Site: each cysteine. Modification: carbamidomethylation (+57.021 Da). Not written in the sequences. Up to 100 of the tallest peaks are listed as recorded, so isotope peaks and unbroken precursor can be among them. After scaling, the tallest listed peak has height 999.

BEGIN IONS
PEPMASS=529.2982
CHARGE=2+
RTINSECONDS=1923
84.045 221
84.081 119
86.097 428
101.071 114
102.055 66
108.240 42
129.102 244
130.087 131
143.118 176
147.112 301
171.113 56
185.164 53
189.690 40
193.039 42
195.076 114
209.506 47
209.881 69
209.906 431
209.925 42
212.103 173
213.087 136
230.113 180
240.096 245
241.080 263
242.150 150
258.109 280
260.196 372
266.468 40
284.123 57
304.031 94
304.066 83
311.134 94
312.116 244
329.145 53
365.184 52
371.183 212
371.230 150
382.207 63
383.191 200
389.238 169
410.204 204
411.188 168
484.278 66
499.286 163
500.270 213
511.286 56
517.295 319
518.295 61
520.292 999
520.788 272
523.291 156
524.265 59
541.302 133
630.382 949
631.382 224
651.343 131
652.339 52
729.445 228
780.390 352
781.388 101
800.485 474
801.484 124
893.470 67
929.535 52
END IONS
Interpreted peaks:
| m/z | ion |
|---|---|
| 84.05 | imm E-H2O |
| 84.08 | imm K-NH3 |
| 86.10 | imm L/I |
| 101.07 | a1 |
| 102.06 | imm E |
| 129.10 | y1-H2O |
| 130.09 | y1-NH3 |
| 143.12 | int. AV-CO |
| 147.11 | y1 |
| 171.11 | int. AV |
| 230.11 | a2 |
| 240.10 | b2-H2O |
| 241.08 | b2-NH3 |
| 242.15 | int. IQ |
| 258.11 | b2 |
| 260.20 | y2 |
| 311.13 | b3-H2O |
| 312.12 | b3-NH3 |
| 329.15 | b3 |
| 371.23 | y3-H2O |
| 389.24 | y3 |
| 410.20 | b4-H2O |
| 411.19 | b4-NH3 |
| 484.28 | int. IQEL |
| 499.29 | y4-H2O |
| 500.27 | y4-NH3 |
| 517.30 | y4 |
| 518.30 | y4 13C |
| 520.29 | p-H2O 2+ |
| 523.29 | b5-H2O |
| 524.27 | b5-NH3 |
| 541.30 | b5 |
| 630.38 | y5 |
| 631.38 | y5 13C |
| 651.34 | b6-H2O |
| 729.45 | y6 |
| 780.39 | b7-H2O |
| 781.39 | b7-H2O 13C |
| 800.49 | y7 |
| 801.48 | y7 13C |
| 893.47 | b8-H2O |
| 929.54 | y8 |
Possible identities:
1. QEAVIQELK [99%]
PTMs: none; Matched intensity: 80%; Backbone bonds with an ion: 8 of 8; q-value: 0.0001; Measured neutral mass: 1056.582 Da; Residues whose order the peaks leave open: none

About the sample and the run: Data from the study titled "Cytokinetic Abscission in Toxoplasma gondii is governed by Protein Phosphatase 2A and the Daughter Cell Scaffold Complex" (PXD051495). The sample was sourced from Toxoplasma gondii. The enzyme used for digestion was trypsin. Acquisition instrument: Q Exactive HF.